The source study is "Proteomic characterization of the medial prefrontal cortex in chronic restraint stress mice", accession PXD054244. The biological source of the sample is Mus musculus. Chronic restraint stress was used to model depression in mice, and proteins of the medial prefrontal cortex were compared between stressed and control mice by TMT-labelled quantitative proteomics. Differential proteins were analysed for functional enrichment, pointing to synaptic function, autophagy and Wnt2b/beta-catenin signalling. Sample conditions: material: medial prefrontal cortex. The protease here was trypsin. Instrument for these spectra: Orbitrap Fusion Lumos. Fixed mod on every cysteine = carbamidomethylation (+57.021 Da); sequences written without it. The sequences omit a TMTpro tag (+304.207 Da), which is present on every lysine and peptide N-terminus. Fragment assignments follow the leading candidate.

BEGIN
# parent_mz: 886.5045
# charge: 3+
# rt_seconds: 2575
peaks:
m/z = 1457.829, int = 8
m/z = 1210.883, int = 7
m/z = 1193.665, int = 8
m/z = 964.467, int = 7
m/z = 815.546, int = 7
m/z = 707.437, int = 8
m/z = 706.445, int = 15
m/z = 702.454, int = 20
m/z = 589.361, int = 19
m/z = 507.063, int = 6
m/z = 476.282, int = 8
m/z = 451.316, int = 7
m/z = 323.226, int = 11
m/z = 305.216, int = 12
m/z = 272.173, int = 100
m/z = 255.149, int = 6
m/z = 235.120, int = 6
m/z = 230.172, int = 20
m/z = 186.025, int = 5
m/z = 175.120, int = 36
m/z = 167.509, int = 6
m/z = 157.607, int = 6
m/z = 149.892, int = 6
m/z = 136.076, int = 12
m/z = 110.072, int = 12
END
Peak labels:
- 175.120: y1 +R
- 272.173: y2 +P
- 476.282: b2 +GN
- 589.361: b3 +L
- 702.454: b4 +L
- 815.546: b5 +I
- 1193.665: b17++
- 255.149: y2-NH3
- 110.072: imm. H
- 305.216: cleaved tag
Best match: GNLLINAESGLLSHDKDPR (good, 90%)
Mods: only the fixed ones
Error: +4.6 ppm
Matched intensity: 64%
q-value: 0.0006
Protein's organism: Mus musculus
Precursor neutral mass: 2656.492 Da
Order not shown by the fragments: G1-N2, N6-D17